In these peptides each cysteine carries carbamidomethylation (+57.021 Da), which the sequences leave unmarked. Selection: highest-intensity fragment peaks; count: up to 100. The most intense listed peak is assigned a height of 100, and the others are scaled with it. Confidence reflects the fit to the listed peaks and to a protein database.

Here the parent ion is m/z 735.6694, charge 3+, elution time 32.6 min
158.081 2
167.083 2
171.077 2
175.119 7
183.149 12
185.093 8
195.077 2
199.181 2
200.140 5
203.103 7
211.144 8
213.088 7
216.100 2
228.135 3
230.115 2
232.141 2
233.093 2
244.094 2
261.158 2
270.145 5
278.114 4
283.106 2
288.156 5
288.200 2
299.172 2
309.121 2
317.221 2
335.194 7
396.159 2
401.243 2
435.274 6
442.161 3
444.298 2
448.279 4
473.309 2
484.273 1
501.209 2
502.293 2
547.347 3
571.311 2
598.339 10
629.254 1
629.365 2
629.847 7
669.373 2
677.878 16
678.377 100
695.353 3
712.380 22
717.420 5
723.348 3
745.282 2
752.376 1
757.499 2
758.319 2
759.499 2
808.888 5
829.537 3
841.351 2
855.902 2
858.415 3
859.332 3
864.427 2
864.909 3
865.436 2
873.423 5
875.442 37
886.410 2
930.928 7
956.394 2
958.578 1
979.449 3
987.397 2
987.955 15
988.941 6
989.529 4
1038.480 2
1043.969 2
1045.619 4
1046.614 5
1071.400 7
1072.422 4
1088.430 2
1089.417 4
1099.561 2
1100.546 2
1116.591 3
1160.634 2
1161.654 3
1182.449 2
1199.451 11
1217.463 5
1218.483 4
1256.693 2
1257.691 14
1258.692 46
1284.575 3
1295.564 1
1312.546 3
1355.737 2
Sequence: ETNDENRDDQIYNYFLR [firm, 99%]
Molecular formula: C94H137N27O35
Mass error: +4.2 ppm
Cleavages seen: 13 of 16
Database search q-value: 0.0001
Marked peaks: {"y1": 175.119, "a2": 203.103, "b2-H2O": 213.088, "y2": 288.200, "y3": 435.274, "b4-H2O": 442.161, "int(NRDD)": 501.209, "y4": 598.339, "y5-NH3": 695.353, "y5": 712.380, "y12(2+)": 808.888, "b7-H2O": 841.351, "y6-NH3": 858.415, "y13-H2O(2+)": 864.427, "y13-NH3(2+)": 864.909, "y13(2+)": 873.423, "y6": 875.442, "y14(2+)": 930.928, "y15-NH3(2+)": 979.449, "y15(2+)": 987.955, "y16(2+)": 1038.480, "b9-H2O": 1071.400, "b9": 1089.417, "y8-NH3": 1099.561, "y8": 1116.591, "b10-H2O": 1199.451, "b10": 1217.463, "b11-H2O": 1312.546}

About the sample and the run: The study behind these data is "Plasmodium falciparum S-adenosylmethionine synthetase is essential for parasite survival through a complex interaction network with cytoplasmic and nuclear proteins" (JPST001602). Biotin labelling (50 µM); streptavidin bead enrichment; SP3 tryptic digestion; nanoLC on HSS-T3 C18 with a 40-min gradient; Orbitrap Exploris 480 positive-mode DDA Top10; label-free quantification in MaxQuant; three technical replicates. The sample: organism: Plasmodium falciparum; strain: NF54; extract: streptavidin pull-down of biotinylated proteins; method: nanoLC-MS/MS Orbitrap Exploris 480 DDA positive mode. The proteins were cleaved with trypsin. Fragmentation type: HCD.